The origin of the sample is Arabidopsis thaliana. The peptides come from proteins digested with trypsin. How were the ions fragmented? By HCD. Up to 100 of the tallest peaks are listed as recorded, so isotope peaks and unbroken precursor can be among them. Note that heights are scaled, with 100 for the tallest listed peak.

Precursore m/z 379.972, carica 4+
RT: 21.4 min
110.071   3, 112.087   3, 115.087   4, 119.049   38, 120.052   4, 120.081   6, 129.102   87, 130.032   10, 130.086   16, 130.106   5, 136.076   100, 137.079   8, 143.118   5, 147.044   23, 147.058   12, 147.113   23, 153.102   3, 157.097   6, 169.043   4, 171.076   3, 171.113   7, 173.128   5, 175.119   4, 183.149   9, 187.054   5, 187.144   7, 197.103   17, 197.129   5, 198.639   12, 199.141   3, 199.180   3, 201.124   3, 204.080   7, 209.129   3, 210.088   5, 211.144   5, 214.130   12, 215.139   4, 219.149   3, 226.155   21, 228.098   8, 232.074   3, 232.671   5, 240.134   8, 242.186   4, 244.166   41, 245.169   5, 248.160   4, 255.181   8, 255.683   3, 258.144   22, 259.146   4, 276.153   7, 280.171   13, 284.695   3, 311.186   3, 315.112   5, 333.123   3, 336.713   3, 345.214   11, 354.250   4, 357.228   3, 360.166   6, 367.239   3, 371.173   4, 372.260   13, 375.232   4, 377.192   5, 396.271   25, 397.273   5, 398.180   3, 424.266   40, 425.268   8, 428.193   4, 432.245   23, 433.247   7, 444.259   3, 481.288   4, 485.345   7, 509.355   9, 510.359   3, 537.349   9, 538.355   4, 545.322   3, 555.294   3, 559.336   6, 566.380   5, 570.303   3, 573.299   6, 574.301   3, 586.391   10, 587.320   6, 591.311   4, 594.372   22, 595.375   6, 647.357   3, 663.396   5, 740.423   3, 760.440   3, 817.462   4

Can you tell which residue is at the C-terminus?
K, that is, lysine.

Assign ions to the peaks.
112.087	immonium R-NH3
129.102	y1-H2O
130.086	y1-NH3
130.106	y1-H2O iso1
136.076	immonium Y
137.079	immonium Y iso1
147.113	y1
226.155	y2-H2O
244.166	y2
245.169	y2 iso1
284.695	y5-H2O++
315.112	int. GC[+71.0371]T-H2O
333.123	int. GC[+71.0371]T
354.250	y3-H2O
360.166	b3-NH3
372.260	y3
377.192	b3
424.266	int. GRPL
425.268	int. GRPL iso1
485.345	y4
555.294	int. PLLGC[+71.0371]
570.303	b5-NH3
586.391	y5
760.440	y6
817.462	y7

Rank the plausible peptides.
YGRPLLGC[+71.0371]TIKPK [high, 90%]

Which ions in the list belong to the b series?
b3.

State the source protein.
Ribulose bisphosphate carboxylase large chain (rbcL, O03042), residues 165 to 177 (shared; other genes: 1).

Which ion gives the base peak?
For m/z 136.076, the assignment is immonium Y: the immonium ion of tyrosine.